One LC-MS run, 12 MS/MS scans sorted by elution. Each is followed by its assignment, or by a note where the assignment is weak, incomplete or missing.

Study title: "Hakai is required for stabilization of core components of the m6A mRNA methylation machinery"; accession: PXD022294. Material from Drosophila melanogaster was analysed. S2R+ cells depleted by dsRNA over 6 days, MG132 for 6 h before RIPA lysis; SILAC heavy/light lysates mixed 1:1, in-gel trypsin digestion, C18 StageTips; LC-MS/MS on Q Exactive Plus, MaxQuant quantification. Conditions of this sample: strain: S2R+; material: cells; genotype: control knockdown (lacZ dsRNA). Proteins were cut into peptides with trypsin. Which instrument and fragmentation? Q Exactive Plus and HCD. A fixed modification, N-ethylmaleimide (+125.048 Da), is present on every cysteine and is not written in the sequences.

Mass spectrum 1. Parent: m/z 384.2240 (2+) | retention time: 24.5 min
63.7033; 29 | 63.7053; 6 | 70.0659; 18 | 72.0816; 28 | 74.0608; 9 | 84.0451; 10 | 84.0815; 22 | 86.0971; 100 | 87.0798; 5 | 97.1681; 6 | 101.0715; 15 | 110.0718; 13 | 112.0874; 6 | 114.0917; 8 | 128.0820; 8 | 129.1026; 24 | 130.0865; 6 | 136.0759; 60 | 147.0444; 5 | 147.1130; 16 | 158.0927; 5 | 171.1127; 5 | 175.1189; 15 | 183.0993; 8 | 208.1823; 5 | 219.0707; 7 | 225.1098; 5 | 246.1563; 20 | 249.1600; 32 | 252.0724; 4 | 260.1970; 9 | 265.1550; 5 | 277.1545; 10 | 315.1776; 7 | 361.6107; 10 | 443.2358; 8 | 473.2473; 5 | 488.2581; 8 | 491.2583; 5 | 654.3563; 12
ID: IGDVVHK
Probability correct: 30%
Next best: n/a
Assignments: 86.10 is immonium L/I | 72.08 is immonium V | 129.10 is y1-H2O | 84.08 is immonium K-NH3 | 147.11 is y1 | 110.07 is immonium H | 654.36 is y6 | 130.09 is y1-NH3 | 171.11 is b2

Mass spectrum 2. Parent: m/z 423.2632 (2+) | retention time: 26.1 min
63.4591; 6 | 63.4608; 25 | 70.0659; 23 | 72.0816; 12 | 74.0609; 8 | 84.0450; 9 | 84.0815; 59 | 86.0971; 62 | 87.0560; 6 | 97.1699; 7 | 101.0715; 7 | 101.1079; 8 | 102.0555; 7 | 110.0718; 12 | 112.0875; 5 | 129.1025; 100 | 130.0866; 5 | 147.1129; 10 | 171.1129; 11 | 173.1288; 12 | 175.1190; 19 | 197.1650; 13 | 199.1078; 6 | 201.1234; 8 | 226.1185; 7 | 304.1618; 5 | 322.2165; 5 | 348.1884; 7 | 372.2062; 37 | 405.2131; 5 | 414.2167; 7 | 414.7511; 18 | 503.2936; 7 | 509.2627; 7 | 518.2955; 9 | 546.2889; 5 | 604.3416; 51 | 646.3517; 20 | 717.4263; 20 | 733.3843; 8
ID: KITSLQR
Probability correct: 90%
Next best: n/a
Formula: C36H68N12O11 | Intensity explained: 42%
Assignments: 86.10 is immonium L/I | 84.08 is immonium K-NH3 | 604.34 is y5 | 717.43 is y6 | 175.12 is y1 | 414.75 is p-NH3^2 | 84.05 is immonium Q-NH3 | 101.11 is a1 | 74.06 is immonium T | 101.07 is immonium Q | 503.29 is y4 | 112.09 is immonium R-NH3

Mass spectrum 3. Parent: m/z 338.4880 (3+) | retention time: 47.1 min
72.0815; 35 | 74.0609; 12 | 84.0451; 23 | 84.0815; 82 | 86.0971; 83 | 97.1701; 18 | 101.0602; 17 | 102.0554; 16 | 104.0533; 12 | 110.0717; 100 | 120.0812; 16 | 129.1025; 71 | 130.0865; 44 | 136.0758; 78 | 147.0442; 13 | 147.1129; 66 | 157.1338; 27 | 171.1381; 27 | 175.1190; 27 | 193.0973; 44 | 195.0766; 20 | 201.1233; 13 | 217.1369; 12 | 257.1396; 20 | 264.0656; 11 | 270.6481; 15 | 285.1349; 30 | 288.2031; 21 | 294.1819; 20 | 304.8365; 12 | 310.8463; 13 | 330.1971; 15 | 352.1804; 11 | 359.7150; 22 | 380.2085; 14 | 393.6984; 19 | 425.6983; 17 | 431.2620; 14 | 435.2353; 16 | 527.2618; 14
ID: YM[+15.9949]YHDLR
Probability correct: 80%
Next best: n/a
Assignments: 110.07 is immonium H | 86.10 is immonium L/I | 136.08 is immonium Y | 175.12 is y1 | 288.20 is y2 | 393.70 is y6-CH4SO^2 | 425.70 is y6^2 | 270.65 is y4^2 | 104.05 is immonium M | 352.18 is y5^2

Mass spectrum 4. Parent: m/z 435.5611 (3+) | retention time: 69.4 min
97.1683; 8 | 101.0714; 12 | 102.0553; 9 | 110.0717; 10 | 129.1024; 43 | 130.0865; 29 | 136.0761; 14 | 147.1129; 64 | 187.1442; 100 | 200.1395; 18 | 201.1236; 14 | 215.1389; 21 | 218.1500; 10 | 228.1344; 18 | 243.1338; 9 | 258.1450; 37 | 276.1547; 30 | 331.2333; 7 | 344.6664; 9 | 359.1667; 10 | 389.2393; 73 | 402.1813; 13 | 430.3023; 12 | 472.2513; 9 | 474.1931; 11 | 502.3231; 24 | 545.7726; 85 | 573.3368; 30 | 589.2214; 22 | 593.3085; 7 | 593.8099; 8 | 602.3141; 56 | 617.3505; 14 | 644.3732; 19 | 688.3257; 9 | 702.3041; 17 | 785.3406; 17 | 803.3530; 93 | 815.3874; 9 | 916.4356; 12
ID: no peptide assigned

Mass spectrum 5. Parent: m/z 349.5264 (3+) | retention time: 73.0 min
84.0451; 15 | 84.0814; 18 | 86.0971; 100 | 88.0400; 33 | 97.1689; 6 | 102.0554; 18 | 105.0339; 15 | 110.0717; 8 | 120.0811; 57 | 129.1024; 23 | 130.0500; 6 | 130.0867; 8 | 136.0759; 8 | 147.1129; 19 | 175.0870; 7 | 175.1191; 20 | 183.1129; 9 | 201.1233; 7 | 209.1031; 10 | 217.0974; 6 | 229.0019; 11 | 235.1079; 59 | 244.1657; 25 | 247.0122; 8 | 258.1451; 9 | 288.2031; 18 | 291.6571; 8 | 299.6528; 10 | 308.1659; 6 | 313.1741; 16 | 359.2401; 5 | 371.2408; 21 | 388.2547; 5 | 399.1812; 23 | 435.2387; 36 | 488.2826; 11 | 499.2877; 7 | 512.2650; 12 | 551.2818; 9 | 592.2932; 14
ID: EMRLEIQK
Probability correct: 60%
Next best: n/a
Assignments: 86.10 is immonium L/I | 399.18 is b3-H2O | 129.10 is y1-H2O | 147.11 is y1 | 102.06 is a1 | 84.08 is immonium K-NH3 | 84.05 is immonium E-H2O | 512.27 is b4-H2O | 209.10 is b3^2 | 258.15 is y2-NH3 | 130.09 is y1-NH3 | 499.29 is y4-H2O | 388.25 is y3

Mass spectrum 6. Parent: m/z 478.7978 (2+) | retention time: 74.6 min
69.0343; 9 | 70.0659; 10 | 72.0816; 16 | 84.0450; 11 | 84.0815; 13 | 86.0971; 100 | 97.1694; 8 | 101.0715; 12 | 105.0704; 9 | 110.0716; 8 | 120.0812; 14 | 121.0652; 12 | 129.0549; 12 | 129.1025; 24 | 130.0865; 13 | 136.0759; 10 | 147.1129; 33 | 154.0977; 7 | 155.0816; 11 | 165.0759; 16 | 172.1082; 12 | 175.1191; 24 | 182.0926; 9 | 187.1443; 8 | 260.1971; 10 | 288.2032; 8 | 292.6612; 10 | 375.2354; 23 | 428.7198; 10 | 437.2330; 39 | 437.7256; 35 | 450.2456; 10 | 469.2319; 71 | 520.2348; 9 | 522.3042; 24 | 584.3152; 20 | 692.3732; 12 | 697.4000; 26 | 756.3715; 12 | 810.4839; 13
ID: unassigned

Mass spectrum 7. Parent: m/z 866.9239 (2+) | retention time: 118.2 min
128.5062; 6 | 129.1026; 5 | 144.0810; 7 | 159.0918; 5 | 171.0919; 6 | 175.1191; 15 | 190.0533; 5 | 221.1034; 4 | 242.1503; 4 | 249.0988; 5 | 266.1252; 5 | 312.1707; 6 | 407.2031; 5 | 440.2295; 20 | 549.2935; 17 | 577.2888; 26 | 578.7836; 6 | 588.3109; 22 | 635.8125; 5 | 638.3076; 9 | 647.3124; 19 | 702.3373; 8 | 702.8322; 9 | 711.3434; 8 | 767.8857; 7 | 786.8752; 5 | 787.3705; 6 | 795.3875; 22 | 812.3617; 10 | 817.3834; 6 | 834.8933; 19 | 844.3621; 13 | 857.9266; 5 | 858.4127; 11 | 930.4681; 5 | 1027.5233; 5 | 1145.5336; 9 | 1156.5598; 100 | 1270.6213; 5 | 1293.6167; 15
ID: unassigned

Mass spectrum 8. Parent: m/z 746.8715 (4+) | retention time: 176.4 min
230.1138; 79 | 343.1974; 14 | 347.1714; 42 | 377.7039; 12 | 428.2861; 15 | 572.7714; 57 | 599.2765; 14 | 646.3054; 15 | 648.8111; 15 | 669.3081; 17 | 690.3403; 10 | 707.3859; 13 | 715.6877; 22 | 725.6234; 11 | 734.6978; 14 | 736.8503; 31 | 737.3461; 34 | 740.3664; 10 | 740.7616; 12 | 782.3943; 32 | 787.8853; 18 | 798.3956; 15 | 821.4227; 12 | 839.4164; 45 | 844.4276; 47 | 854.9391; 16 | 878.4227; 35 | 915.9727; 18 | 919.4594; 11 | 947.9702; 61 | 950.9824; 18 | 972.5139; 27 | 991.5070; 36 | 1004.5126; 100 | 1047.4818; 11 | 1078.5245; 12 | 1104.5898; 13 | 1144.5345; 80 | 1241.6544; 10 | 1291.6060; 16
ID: SIISTKFEPTYARQAFPCFDEPALK
Probability correct: 60%
Next best: n/a
Assignments: 1144.53 is y9 | 572.77 is y9^2 | 347.17 is int. QAF | 737.35 is y12-NH3^2 | 736.85 is y12-H2O^2 | 1291.61 is y10 | 428.29 is y4 | 646.31 is y10^2 | 1104.59 is b10 | 1047.48 is y8

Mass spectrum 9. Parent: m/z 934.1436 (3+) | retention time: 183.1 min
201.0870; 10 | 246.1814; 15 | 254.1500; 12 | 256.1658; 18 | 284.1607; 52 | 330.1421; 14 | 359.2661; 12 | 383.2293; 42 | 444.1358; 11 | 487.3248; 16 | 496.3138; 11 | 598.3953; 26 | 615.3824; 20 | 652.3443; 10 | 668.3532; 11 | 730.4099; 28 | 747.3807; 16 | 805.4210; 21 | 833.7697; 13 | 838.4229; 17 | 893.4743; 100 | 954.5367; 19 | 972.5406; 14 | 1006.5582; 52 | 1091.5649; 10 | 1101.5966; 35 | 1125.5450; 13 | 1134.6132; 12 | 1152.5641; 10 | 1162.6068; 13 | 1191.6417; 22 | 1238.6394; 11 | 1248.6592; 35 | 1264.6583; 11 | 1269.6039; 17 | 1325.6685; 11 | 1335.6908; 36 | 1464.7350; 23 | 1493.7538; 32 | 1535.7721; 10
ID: unassigned

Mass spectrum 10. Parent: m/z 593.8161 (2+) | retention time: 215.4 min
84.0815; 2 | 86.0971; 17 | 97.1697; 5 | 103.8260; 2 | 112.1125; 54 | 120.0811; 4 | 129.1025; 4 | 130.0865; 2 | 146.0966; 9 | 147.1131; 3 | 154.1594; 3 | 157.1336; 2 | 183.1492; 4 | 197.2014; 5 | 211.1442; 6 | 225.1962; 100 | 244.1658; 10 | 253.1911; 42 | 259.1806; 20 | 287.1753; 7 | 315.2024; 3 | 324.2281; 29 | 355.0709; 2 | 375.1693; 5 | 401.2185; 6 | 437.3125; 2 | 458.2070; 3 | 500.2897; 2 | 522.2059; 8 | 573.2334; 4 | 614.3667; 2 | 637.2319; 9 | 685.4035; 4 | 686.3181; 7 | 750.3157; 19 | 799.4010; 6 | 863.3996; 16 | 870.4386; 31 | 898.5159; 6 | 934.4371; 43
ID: not identified

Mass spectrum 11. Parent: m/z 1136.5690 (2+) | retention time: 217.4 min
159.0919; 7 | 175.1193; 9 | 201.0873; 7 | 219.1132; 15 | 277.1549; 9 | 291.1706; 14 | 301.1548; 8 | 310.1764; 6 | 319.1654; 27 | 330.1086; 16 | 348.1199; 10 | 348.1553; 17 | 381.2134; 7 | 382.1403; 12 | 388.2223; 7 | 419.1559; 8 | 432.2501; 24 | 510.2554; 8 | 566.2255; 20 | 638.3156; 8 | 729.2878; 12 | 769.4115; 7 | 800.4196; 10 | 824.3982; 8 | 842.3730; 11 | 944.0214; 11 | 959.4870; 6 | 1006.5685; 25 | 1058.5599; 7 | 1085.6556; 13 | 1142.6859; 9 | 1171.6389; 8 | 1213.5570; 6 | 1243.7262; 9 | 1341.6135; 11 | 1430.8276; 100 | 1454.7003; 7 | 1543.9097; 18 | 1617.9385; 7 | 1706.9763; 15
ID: unassigned

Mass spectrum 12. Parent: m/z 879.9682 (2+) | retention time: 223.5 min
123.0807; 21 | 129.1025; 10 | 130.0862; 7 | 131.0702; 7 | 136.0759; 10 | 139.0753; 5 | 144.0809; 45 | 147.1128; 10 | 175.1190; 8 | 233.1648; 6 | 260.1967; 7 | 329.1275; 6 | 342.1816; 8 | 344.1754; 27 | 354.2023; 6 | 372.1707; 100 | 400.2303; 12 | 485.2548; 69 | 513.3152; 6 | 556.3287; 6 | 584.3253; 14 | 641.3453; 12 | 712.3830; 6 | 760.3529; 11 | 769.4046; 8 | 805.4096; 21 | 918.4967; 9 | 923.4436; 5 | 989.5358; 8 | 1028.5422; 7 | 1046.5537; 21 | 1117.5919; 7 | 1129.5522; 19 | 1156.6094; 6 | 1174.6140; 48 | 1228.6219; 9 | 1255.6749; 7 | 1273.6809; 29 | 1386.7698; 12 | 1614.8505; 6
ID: unknown